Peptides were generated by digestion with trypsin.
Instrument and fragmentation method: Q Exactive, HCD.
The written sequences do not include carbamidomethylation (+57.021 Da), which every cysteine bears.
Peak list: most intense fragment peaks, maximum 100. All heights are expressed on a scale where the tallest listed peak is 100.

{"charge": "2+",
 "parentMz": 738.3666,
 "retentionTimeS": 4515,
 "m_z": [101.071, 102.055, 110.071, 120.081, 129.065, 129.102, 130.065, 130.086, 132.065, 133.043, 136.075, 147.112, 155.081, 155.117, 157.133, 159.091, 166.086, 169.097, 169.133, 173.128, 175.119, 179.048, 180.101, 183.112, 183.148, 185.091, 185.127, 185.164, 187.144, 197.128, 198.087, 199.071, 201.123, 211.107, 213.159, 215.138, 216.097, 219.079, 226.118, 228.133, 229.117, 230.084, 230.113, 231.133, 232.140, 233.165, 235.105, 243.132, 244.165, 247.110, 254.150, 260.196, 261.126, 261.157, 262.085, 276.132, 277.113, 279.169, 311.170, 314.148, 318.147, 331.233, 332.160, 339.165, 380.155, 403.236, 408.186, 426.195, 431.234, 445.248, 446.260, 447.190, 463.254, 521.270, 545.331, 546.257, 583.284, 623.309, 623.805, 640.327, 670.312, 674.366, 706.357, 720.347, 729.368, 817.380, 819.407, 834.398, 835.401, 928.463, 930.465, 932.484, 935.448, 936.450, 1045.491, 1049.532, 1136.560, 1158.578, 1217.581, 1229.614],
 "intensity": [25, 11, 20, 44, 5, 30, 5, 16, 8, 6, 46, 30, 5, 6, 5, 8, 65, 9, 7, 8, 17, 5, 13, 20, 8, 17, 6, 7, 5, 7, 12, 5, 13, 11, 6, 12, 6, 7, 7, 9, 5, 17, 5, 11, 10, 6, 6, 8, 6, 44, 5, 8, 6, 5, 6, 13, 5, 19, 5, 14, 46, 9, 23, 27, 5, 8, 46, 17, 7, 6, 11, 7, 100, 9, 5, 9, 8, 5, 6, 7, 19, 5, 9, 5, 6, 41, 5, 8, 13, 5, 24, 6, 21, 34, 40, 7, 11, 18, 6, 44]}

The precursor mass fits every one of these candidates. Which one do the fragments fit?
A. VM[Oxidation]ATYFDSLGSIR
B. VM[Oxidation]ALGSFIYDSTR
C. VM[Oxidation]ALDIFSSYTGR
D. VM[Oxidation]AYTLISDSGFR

The answer is C, VM[Oxidation]ALDIFSSYTGR.

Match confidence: almost certain
Interpreted peaks:
120.081: F immonium
136.075: Y immonium
175.119: y1
183.112: b2-64
232.140: y2
247.110: b2
254.150: b3-64
318.147: b3
332.160: internal M[Oxidation]AL
403.236: a4
431.234: b4
447.190: internal M[Oxidation]ALD
546.257: b5
583.284: y5
670.312: y6
706.357: p-64^2+
817.380: y7
930.465: y8
1045.491: y9
1158.578: y10
1229.614: y11